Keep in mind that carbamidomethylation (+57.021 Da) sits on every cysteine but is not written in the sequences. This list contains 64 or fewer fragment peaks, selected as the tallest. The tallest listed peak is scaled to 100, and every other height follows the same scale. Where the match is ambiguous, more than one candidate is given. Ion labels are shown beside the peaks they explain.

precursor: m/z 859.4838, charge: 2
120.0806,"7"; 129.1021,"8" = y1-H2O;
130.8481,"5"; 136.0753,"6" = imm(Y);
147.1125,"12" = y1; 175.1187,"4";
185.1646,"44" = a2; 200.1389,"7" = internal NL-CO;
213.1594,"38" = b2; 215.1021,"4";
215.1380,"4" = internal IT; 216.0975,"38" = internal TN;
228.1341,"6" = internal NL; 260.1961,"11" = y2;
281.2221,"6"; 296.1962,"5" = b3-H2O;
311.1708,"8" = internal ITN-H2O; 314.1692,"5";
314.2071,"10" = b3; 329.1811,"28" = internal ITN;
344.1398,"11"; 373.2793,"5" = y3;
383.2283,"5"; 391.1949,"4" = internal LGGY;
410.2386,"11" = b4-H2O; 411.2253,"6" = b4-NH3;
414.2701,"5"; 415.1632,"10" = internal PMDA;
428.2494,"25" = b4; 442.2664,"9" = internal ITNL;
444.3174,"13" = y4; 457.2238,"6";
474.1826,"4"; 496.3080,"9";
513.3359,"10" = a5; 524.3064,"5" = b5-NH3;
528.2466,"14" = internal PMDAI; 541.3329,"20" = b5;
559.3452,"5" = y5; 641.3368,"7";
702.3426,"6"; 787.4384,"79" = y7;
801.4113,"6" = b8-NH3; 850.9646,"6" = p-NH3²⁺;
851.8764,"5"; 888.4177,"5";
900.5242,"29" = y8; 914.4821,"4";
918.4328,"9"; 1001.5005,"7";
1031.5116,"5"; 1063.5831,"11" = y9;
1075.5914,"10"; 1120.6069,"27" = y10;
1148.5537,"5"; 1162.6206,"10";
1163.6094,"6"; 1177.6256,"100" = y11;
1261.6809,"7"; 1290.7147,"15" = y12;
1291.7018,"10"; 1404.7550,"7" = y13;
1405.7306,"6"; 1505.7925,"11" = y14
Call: VITNLGGYLPMDAILK
Estimated probability: 99%
Mods: none; Precursor mass error: +2.7 ppm; Order taken from the database: V1-I2, P10-M11

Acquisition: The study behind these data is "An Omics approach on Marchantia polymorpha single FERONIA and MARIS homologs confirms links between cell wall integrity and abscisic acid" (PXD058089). Sample origin: Marchantia polymorpha. Sample details: run type: fraction series; material: thallus with rhizoids; pooled conditions: Tak-1, Tak-2, Mpfer-1, Mpmri-1; extract: strong cation exchange fractionation; fraction: SCX fraction 5. The peptides come from proteins digested with trypsin. The spectra come from Q Exactive Plus, and fragmentation was by HCD.